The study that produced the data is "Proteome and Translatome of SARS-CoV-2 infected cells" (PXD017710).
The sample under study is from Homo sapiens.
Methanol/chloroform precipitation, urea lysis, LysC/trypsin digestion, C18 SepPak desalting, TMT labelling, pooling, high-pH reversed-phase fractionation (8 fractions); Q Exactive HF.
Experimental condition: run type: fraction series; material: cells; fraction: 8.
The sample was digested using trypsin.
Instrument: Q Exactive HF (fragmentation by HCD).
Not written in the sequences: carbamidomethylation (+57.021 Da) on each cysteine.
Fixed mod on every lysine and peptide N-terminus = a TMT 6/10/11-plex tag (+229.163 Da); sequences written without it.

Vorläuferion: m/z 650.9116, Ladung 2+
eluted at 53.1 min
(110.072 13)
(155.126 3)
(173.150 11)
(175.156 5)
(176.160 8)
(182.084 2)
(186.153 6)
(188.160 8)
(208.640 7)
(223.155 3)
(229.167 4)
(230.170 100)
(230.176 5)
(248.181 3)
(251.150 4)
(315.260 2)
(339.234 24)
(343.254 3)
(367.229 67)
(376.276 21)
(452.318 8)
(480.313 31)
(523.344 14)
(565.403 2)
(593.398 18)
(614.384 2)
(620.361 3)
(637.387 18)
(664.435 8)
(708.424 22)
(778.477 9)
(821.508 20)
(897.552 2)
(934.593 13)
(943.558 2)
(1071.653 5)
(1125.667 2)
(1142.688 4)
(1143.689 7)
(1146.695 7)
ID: HILANFK (prob. 99%)
Mods: only the fixed ones | Chemical formula: C56[13C]8H103N13[15N]2O13 | Theoretical neutral mass: 1299.8069 Da | Matched intensity: 79% | Order not fixed by the main ion series: none
Annotated peaks: 376.28 [y1+], 523.34 [y2+], 637.39 [y3+], 708.42 [y4+], 821.51 [y5+], 934.59 [y6+], 367.23 [b1+], 480.31 [b2+], 593.40 [b3+], 664.44 [b4+], 778.48 [b5+], 620.36 [y3-NH3+], 339.23 [a1+], 452.32 [a2+], 565.40 [a3+], 110.07 [Imm-H], 230.17 [cleaved tag]